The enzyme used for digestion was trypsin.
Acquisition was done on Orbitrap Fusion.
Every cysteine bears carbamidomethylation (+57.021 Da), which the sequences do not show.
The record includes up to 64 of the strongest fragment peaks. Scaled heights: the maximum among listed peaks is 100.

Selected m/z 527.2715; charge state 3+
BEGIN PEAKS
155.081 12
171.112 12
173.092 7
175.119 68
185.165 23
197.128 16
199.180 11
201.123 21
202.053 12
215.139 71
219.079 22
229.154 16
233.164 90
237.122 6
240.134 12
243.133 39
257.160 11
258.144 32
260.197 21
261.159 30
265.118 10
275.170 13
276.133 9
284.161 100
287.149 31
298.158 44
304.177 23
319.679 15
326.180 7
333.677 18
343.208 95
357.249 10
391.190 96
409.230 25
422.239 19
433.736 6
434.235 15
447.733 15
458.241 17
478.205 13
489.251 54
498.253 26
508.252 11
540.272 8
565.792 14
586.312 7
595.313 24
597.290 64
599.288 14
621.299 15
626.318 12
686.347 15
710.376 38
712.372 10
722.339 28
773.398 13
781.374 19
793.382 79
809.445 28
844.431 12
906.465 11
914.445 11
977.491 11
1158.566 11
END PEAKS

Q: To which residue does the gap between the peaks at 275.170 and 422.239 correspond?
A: The match is phenylalanine (F): gap 147.069, residue mass 147.068.

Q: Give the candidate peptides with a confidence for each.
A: FRPGHADITYFQK (confidence 0.99)

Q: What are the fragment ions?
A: 275.17: y2 +QK | 422.24: y3 +F | 686.35: y5 +TY | 304.18: b2 +FR | 595.31: b5 +PGH | 298.16: b5++ | 333.68: b6++ +A | 781.37: b7 +D | 391.19: b7++ | 447.73: b8++ +I | 498.25: b9++ +T | 1158.57: b10 +Y | 257.16: y2-H2O | 258.14: y2-NH3 | 287.15: b2-NH3 | 977.49: b9-H2O | 489.25: b9-H2O++ | 478.21: int. PGHAD

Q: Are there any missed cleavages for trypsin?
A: No missed sites.

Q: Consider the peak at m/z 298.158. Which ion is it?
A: m/z 298.158 is b5++: the first 5 residues (FRPGH), charge 2+.

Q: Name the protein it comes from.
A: Chorismate synthase (aroC, Q5LX60, Ruegeria pomeroyi), residues 102 to 114.

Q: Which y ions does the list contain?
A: y2, y3 and y5.